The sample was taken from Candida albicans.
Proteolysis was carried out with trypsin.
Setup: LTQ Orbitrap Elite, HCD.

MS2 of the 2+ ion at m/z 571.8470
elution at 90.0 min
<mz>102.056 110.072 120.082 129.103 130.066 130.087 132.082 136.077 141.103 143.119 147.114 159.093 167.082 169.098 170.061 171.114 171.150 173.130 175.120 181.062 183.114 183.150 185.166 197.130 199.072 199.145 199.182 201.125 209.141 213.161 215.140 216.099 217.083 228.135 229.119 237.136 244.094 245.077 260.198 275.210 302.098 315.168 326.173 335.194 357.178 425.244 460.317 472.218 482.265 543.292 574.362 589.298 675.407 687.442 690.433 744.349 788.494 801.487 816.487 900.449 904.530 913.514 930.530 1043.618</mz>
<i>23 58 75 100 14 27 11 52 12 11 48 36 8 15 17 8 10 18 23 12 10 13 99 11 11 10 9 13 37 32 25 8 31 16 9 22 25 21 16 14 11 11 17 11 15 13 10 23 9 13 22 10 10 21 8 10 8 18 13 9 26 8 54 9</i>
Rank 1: VLNEINSLIK (confidence 0.99)
PTMs: none
Chemical formula: C51H91N13O16
Theoretical neutral mass: 1141.6707 Da
Backbone bonds with an ion: 8 of 9
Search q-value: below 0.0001
Species: Candida albicans
Observed mass: 1141.679 Da
Ion assignments:
mz,ion
147.114,y1
260.198,y2
460.317,y4
574.362,y5
687.442,y6
816.487,y7
930.530,y8
1043.618,y9
213.161,b2
129.103,y1-H2O
130.087,y1-NH3
185.166,a2
315.168,int. INS
357.178,int. LNE
102.056,imm E
Further peaks fit a co-eluting peptide: DEGVDFFSTK [z=2] - b2 245.077, b3 302.098, y3 335.194, y4 482.265, y8 900.449